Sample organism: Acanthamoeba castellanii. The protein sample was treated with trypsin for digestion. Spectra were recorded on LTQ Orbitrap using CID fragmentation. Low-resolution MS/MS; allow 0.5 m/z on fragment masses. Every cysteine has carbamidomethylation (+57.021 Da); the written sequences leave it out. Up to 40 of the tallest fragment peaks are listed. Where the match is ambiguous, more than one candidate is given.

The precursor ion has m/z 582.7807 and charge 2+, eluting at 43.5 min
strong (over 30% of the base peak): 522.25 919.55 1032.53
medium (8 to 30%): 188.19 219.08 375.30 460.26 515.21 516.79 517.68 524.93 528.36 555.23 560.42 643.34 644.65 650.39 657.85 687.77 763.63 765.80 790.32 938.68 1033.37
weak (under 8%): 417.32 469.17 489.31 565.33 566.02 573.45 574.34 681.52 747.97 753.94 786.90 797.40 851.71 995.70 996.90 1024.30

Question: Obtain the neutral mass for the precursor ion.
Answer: Result 1163.547 Da; calc: (m/z − 1.00728) × 2.

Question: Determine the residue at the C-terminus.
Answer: Asparagine, symbol N.

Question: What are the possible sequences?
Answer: QSGEIQFEIN
Estimated probability: 0.99
Not ruled out: -

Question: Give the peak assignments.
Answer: a2 at 188.19, y3 at 375.30, b5 at 515.21, y4 at 522.25, b6 at 643.34, y5 at 650.39, y6 at 763.63, b7 at 790.32, b8 at 919.55, b9 at 1032.53, b9 M+1 at 1033.37

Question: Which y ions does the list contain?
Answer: y3, y4, y5 and y6.

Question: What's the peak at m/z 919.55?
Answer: The annotation at m/z 919.55 is b8, which stands for the first 8 residues (QSGEIQFE), charge 1+.